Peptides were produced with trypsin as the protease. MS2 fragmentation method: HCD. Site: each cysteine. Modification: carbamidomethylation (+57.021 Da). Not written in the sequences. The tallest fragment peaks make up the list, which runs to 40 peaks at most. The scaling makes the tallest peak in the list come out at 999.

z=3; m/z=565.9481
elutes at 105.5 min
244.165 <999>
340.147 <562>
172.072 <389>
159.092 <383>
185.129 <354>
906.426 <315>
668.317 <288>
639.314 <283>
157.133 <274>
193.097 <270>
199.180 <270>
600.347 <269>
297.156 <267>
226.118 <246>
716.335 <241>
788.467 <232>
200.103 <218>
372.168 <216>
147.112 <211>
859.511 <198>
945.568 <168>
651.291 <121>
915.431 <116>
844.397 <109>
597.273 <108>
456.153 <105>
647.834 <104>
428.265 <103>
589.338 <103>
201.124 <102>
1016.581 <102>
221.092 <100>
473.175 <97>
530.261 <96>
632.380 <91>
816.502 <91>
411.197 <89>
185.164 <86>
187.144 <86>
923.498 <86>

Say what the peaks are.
{"147.112": "y1", "244.165": "y2", "530.261": "y5", "716.335": "y6", "844.397": "y7", "915.431": "y8", "372.168": "b3", "597.273": "b5", "668.317": "b6", "651.291": "b6-NH3", "297.156": "internal PQA", "411.197": "internal ANPQ", "473.175": "internal WNGD", "159.092": "imm W"}

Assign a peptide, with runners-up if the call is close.
WANPQALAQWNGDPK (prob. 0.99)